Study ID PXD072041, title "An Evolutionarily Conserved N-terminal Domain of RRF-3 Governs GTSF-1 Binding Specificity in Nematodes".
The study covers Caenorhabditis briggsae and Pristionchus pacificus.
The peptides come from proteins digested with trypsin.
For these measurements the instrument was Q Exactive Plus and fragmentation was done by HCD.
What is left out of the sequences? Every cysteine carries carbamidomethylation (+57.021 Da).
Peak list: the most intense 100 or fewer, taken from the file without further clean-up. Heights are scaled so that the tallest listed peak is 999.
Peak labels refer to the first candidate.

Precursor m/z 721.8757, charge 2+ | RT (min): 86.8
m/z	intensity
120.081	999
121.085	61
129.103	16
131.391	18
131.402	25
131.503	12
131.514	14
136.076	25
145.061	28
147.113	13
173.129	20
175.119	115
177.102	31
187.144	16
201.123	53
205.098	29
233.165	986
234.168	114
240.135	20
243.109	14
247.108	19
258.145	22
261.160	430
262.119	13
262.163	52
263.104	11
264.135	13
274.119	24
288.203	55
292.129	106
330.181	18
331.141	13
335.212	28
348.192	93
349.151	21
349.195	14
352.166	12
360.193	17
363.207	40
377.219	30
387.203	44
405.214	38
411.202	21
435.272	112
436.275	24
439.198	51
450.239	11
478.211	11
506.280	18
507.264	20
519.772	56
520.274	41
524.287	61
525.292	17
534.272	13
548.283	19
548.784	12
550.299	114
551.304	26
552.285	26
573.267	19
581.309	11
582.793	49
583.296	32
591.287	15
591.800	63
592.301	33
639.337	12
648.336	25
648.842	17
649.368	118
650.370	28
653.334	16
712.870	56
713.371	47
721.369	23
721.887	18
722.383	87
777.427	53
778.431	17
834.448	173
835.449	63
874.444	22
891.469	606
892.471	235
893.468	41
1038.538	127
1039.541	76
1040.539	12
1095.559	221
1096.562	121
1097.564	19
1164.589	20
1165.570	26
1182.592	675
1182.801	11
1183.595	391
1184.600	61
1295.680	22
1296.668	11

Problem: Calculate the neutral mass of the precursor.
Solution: Neutral mass = 2 × (m/z − 1.00728) = 1441.737 Da.

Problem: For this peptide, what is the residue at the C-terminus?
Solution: Arginine, i.e. R.

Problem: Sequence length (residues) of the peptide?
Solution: Its length is 13 residues.

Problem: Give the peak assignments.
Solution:
y_1 +R	175.119
y_2 +L	288.203
y_3 +F	435.272
y_4 +D	550.299
y_5 +V	649.368
y_6 +Q	777.427
y_7 +G	834.448
y_8 +G	891.469
y_9 +F	1038.538
y_9^2	519.772
y_10 +G	1095.559
y_10^2	548.283
y_11 +S	1182.592
y_11^2	591.800
y_12 +L	1295.680
y_12^2	648.336
b_2 +FL	261.160
b_3 +S	348.192
b_4 +G	405.214
b_5 +F	552.285
y_8-NH3	874.444
y_11-H2O	1164.589
y_11-NH3	1165.570
y_11-H2O^2	582.793
y_12-H2O^2	639.337
b_3-H2O	330.181
b_4-H2O	387.203
b_5-H2O	534.272
b_6-H2O	591.287
a_2	233.165
a_4	377.219
a_5	524.287
precursor-H2O^2	712.870
internal SG	145.061
internal LS-CO	173.129
internal GF-CO	177.102
internal LS	201.123
internal GF	205.098
internal LSG-H2O	240.135
internal GGQ	243.109
internal LSG	258.145
internal GFG	262.119
internal DF	263.104
internal SGF-H2O	274.119
internal SGF	292.129
internal SGFG	349.151
immonium F	120.081
immonium F iso1	121.085
a_2 iso1	234.168
b_2 iso1	262.163
b_3 iso1	349.195
y_3 iso1	436.275
y_9^2 iso1	520.274
a_5 iso1	525.292
y_10^2 iso1	548.784
y_4 iso1	551.304
y_11-H2O^2 iso1	583.296
y_11^2 iso1	592.301
y_12^2 iso1	648.842
y_5 iso1	650.370
precursor-H2O^2 iso1	713.371
y_6 iso1	778.431
y_7 iso1	835.449
y_8 iso1	892.471
y_8 iso2	893.468
y_9 iso1	1039.541
y_9 iso2	1040.539
y_10 iso1	1096.562
y_10 iso2	1097.564
y_11 iso1	1183.595
y_11 iso2	1184.600

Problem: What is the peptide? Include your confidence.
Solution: FLSGFGGQVDFLR (high, 95%)

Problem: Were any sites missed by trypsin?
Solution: It has none.

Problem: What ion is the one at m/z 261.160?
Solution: The annotation at m/z 261.160 is b_2, which stands for the first 2 residues (FL), charge 1+.